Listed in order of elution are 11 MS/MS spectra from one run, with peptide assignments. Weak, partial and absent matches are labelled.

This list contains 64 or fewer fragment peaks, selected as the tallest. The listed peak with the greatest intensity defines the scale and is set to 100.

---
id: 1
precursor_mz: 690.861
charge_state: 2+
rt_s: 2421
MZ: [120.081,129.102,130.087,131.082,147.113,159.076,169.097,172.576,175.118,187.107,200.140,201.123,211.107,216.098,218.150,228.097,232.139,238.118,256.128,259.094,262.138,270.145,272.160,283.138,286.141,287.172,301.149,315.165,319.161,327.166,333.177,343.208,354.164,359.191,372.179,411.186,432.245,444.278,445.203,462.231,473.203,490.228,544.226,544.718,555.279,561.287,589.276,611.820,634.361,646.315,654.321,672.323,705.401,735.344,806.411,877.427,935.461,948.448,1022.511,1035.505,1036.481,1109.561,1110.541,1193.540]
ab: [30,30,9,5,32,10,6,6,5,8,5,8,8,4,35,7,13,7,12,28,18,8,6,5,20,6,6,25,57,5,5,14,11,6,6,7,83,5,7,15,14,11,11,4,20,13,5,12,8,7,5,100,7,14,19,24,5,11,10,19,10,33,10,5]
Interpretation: SAISSETAYKPAR
Est. probability: 0.90
Alternatives: none in contention
Assignments: 131.08 (a2), 159.08 (b2), 175.12 (y1), 272.16 (b3), 343.21 (y3), 359.19 (b4), 555.28 (y10++), 611.82 (y11++), 634.36 (y5), 705.40 (y6), 1022.51 (y9), 1109.56 (y10)

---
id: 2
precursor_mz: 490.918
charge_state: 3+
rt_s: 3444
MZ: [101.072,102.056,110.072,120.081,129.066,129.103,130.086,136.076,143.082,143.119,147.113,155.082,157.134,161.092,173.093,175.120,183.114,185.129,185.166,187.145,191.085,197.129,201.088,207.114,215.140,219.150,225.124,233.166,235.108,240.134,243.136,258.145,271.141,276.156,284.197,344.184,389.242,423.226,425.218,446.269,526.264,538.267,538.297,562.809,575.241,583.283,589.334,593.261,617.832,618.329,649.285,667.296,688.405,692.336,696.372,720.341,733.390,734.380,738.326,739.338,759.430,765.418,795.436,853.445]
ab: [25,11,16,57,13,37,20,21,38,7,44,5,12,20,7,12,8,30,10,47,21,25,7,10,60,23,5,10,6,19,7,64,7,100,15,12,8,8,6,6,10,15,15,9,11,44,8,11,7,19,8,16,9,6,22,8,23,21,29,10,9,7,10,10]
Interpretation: SMQAIDHVVNSAAK
Est. probability: 0.65
Alternatives: IEQGEEPWILEK (0.15)
More than one sequence is compatible with the scan.
Assignments for the first candidate: 101.07 (Imm-Q), 110.07 (Imm-H), 129.10 (y1-H2O), 130.09 (y1-NH3), 147.11 (y1), 191.09 (a2), 562.81 (y11++), 589.33 (y6), 617.83 (y12-H2O++), 618.33 (y12-NH3++), 688.41 (y7)

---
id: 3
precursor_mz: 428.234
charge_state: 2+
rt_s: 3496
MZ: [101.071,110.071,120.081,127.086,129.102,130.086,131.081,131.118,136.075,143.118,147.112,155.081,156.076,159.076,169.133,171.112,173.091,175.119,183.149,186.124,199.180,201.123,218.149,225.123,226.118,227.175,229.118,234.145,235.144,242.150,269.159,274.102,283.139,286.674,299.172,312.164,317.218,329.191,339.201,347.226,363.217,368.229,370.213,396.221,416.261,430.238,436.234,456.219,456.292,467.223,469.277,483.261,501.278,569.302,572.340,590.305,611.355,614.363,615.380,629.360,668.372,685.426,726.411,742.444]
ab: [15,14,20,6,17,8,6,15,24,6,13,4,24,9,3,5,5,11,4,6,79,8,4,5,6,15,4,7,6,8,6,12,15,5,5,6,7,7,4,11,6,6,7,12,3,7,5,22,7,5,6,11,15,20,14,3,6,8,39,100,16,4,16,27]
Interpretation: TGDLVTIH
Est. probability: 0.85
Alternatives: none in contention
Assignments: 110.07 (Imm-H), 131.08 (a2), 156.08 (y1), 159.08 (b2), 235.14 (y4++), 269.16 (y2), 274.10 (b3), 370.21 (y3), 469.28 (y4), 569.30 (b6-H2O)

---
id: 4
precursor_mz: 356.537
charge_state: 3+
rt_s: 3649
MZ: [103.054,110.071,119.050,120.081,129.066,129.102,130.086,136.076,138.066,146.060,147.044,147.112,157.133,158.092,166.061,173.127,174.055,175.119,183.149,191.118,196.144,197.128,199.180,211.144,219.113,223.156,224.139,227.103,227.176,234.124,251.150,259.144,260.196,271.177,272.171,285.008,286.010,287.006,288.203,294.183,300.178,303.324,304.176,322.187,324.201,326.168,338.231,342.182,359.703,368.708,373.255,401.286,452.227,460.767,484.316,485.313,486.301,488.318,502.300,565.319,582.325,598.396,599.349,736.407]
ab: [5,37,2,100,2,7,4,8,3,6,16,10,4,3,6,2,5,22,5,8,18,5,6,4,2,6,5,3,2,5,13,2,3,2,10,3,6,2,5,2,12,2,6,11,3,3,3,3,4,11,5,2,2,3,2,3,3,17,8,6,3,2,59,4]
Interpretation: FALHPEVVR
Est. probability: 0.99
Alternatives: none in contention
Assignments: 110.07 (Imm-H), 120.08 (Imm-F), 158.09 (y1-NH3), 175.12 (y1), 191.12 (a2), 219.11 (b2), 223.16 (LH-CO internal), 227.10 (PE internal), 251.15 (LH internal), 300.18 (y5++), 322.19 (ALH internal), 326.17 (PEV internal), 359.70 (y6-H2O++), 368.71 (y6++), 373.26 (y3), 460.77 (y8++), 502.30 (y4), 582.33 (y5-NH3), 599.35 (y5), 736.41 (y6)

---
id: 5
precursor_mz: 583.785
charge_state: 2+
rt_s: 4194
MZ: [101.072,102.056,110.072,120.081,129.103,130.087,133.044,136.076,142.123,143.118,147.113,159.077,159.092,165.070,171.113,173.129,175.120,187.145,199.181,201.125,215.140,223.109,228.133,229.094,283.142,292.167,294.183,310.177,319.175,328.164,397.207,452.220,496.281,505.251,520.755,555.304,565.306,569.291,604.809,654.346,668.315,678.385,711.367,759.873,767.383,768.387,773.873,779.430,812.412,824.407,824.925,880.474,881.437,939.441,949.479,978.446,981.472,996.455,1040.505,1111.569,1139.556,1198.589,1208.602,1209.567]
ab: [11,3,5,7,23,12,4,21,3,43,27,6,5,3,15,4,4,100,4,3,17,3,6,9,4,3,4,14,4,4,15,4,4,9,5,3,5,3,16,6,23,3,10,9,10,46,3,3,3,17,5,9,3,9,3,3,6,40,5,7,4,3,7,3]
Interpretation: AVGDGVYWSGR
Est. probability: 0.99
Alternatives: none in contention
Assignments: 136.08 (Imm-Y), 143.12 (a2), 159.09 (Imm-W), 171.11 (b2), 175.12 (y1), 228.13 (b3), 319.18 (y3), 505.25 (y4), 668.32 (y5), 767.38 (y6), 824.41 (y7), 939.44 (y8), 978.45 (y9-H2O), 996.46 (y9)

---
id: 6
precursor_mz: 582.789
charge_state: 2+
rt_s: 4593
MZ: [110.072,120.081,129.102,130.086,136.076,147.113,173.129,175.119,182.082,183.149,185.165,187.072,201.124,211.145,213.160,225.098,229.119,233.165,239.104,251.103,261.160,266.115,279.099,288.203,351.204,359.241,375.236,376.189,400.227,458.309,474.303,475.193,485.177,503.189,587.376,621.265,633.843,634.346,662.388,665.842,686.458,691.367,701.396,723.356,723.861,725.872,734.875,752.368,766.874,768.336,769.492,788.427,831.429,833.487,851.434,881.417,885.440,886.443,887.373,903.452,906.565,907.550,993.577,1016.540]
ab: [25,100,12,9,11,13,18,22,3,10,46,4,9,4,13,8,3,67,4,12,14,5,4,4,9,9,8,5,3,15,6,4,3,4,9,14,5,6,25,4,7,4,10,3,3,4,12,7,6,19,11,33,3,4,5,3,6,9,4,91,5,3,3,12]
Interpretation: DYSHPFASLK
Est. probability: 0.70
Alternatives: none in contention
Assignments: 110.07 (Imm-H), 120.08 (Imm-F), 129.10 (y1-H2O), 130.09 (y1-NH3), 136.08 (Imm-Y), 147.11 (y1), 251.10 (a2), 279.10 (b2), 400.23 (y7++), 475.19 (a4), 485.18 (b4-H2O), 503.19 (b4), 662.39 (y6), 887.37 (b8-H2O)

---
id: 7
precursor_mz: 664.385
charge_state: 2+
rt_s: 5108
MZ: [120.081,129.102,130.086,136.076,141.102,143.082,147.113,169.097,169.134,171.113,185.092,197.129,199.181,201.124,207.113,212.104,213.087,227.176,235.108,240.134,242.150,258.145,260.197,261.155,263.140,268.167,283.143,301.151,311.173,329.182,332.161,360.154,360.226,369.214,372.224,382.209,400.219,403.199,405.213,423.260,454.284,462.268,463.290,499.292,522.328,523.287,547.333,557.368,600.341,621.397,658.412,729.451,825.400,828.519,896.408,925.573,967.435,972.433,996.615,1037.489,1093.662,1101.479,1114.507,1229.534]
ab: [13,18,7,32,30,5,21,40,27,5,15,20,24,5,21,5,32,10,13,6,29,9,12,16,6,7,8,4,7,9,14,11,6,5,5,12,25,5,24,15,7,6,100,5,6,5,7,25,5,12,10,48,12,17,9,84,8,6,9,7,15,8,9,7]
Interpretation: YAPAPVATPSLLK
Est. probability: 0.99
Alternatives: none in contention
Assignments: 129.10 (y1-H2O), 130.09 (y1-NH3), 136.08 (Imm-Y), 141.10 (AP-CO internal), 147.11 (y1), 169.10 (AP internal), 169.13 (PV-CO internal), 171.11 (VA internal), 185.09 (PS internal), 197.13 (PV internal), 199.18 (LL-CO internal), 201.12 (SL internal), 207.11 (a2), 227.18 (LL internal), 235.11 (b2), 240.13 (APA internal), 260.20 (y2), 268.17 (APV internal), 332.16 (b3), 369.21 (PVAT internal), 403.20 (b4), 454.28 (y9-H2O++), 463.29 (y9++), 547.33 (y11++), 557.37 (y5), 658.41 (y6), 729.45 (y7), 828.52 (y8), 925.57 (y9), 996.62 (y10), 1093.66 (y11)

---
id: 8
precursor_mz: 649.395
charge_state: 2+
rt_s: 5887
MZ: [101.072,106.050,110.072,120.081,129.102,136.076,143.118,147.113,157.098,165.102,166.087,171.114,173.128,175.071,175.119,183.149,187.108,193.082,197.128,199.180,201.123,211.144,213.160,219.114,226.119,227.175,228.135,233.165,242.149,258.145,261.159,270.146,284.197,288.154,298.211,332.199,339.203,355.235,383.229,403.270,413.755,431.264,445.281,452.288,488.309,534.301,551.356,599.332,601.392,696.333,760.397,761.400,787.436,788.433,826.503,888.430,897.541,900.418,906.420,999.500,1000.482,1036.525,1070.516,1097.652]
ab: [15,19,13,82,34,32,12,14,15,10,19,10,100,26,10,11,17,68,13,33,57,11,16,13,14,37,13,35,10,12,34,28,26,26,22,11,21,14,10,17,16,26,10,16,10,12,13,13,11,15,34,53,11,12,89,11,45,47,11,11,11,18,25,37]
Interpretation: SLSLAPQILVEK
Est. probability: 0.90
Alternatives: none in contention
Assignments: 101.07 (Imm-Q), 129.10 (y1-H2O), 147.11 (y1), 173.13 (a2), 201.12 (b2), 258.15 (y2-H2O), 270.15 (b3-H2O), 288.15 (b3), 339.20 (PQI internal), 355.24 (QIL internal), 383.23 (b4-H2O), 413.76 (y7++), 452.29 (PQIL internal), 488.31 (y4), 551.36 (PQILV internal), 601.39 (y5), 826.50 (y7), 897.54 (y8), 1097.65 (y10)

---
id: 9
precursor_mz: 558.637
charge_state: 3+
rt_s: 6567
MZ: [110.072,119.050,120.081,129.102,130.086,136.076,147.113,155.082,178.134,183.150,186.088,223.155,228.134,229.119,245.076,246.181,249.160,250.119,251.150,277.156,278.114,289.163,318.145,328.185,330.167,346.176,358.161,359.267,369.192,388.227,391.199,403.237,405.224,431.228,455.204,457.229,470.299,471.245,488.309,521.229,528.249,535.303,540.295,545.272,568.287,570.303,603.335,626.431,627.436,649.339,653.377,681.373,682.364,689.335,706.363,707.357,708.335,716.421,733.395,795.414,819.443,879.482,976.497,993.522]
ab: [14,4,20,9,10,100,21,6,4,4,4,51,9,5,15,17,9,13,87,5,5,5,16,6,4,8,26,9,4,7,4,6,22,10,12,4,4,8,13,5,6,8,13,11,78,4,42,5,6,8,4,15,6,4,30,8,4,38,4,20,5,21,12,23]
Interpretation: HIPGYINYLDELVK
Est. probability: 0.99
Alternatives: none in contention
Assignments: 110.07 (Imm-H), 129.10 (y1-H2O), 130.09 (y1-NH3), 136.08 (Imm-Y), 147.11 (y1), 155.08 (PG internal), 223.16 (a2), 228.13 (IN internal), 229.12 (LD internal), 245.08 (DE internal), 246.18 (y2), 249.16 (YI-CO internal), 250.12 (NY-CO internal), 251.15 (b2), 277.16 (YI internal), 278.11 (NY internal), 318.15 (PGY internal), 358.16 (LDE internal), 359.27 (y3), 391.20 (YIN internal), 405.22 (b4), 431.23 (IPGY internal), 457.23 (DELV internal), 470.30 (y4-H2O), 471.25 (LDEL internal), 488.31 (y4), 540.30 (a5), 545.27 (PGYIN internal), 568.29 (b5), 603.34 (y5), 653.38 (a6), 681.37 (b6), 708.34 (PGYINY internal), 716.42 (y6), 795.41 (b7), 879.48 (y7), 976.50 (y8-NH3), 993.52 (y8)

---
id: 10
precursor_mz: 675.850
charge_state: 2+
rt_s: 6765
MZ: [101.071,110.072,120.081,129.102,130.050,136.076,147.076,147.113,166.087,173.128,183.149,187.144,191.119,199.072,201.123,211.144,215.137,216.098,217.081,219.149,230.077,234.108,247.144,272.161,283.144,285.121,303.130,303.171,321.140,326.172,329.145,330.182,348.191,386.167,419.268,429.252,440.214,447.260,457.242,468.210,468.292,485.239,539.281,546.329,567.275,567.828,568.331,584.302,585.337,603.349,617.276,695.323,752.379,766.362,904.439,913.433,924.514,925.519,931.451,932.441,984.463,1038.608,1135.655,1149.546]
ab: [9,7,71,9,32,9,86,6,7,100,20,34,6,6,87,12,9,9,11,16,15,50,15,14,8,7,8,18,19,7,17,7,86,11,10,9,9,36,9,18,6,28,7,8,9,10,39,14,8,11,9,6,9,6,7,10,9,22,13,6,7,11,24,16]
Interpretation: SLFVVGVDNVSSQ
Est. probability: 0.95
Alternatives: SIFVVGVDNVSSQ (0.05)
Leucine and isoleucine cannot be told apart here.
Assignments for the first candidate: 101.07 (Imm-Q), 120.08 (Imm-F), 130.05 (y1-NH3), 147.08 (y1), 173.13 (a2), 201.12 (b2), 216.10 (y2-H2O), 217.08 (y2-NH3), 219.15 (FV-CO internal), 230.08 (DN internal), 234.11 (y2), 247.14 (FV internal), 303.13 (y3-H2O), 321.14 (y3), 329.15 (VDN internal), 330.18 (b3-H2O), 348.19 (b3), 386.17 (GVDN internal), 419.27 (a4), 429.25 (b4-H2O), 447.26 (b4), 546.33 (b5), 585.34 (b6-H2O), 603.35 (b6), 904.44 (y9)

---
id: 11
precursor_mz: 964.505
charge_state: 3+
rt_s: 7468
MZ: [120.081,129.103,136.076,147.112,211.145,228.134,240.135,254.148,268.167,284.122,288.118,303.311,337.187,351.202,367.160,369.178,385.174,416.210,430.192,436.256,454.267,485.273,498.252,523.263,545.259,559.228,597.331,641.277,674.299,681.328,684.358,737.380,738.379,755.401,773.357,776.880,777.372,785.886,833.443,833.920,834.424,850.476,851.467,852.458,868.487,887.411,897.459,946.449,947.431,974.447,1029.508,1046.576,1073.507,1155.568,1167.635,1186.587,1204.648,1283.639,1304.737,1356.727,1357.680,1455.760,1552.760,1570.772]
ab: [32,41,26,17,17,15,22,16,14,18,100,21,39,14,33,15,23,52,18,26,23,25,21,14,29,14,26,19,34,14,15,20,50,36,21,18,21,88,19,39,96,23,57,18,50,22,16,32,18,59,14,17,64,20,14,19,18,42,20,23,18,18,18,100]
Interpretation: ASLNVGNVLPLGSVPEGTIVSNVEEKPGD
Est. probability: 0.90
Alternatives: none in contention
Assignments: 211.15 (LP internal), 228.13 (LN internal), 254.15 (b3-H2O), 268.17 (PLG internal), 284.12 (PEG internal), 288.12 (y3), 369.18 (b4-NH3), 385.17 (PEGT internal), 416.21 (y4), 430.19 (SNVE internal), 454.27 (PLGSV internal), 485.27 (b5), 498.25 (PEGTI internal), 545.26 (y5), 674.30 (y6), 737.38 (b8-H2O), 738.38 (b8-NH3), 755.40 (b8), 773.36 (y7), 776.88 (y15-H2O++), 777.37 (y15-NH3++), 785.89 (y15++), 850.48 (b9-H2O), 851.47 (b9-NH3), 868.49 (b9), 887.41 (y8), 974.45 (y9), 1073.51 (y10), 1186.59 (y11), 1204.65 (b13-H2O), 1304.74 (b14-NH3), 1552.76 (y15-H2O), 1570.77 (y15)

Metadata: Proteolysis was carried out with trypsin. Ion dissociation was performed by HCD.